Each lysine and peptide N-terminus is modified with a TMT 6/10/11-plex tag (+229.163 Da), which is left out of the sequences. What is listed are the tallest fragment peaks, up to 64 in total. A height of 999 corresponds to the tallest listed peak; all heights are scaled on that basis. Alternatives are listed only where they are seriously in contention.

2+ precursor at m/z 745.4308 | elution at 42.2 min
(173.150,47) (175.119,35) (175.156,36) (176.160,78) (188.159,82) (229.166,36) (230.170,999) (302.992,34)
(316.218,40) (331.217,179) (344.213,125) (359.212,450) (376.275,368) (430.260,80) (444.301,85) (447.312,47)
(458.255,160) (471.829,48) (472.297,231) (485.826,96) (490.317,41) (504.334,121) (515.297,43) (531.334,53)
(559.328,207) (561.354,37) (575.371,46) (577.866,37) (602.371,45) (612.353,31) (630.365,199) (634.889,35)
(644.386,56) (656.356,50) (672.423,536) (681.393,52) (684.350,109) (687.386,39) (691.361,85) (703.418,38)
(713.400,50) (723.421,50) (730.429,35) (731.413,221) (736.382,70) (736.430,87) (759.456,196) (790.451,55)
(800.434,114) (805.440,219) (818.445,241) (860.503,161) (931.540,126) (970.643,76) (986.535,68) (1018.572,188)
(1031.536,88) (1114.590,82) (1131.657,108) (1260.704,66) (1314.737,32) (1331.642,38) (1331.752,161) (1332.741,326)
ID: ELSATSPAQK
Reliability: 0.99
Modified residues: only the fixed ones | Chemical formula: C59[13C]8H114N14[15N]2O21 | Calculated mass: 1488.8554 Da | Intensity explained: 66% | Protein: Titin (TTN, A0A5F5PKC5) | Protein positions: 704-713 | Taxon: Equus caballus | Neutral mass: 1488.847 Da
Peaks accounted for:
230.170	tag ion
331.217	a1
359.212	b1
376.275	y1
444.301	a2
472.297	b2
504.334	y2
531.334	a3
559.328	b3
575.371	y3
602.371	a4
612.353	b4-H2O
630.365	b4
672.423	y4
703.418	a5
713.400	b5-H2O
731.413	b5
736.430	precursor-H2O^2
759.456	y5
790.451	a6
800.434	b6-H2O
818.445	b6
860.503	y6
931.540	y7
986.535	b8
1018.572	y8
1114.590	b9
1131.657	y9

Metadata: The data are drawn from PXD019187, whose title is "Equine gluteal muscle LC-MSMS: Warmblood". This sample is of Equus caballus origin. Sample details: strain: Warmblood; material: gluteus medius muscle; mixed groups: myofibrillar myopathy and control horses in one TMT10 set; extract: RIPA buffer protein extract, tryptic peptides. Digest: trypsin. Mass spectrometer used: Q Exactive HF.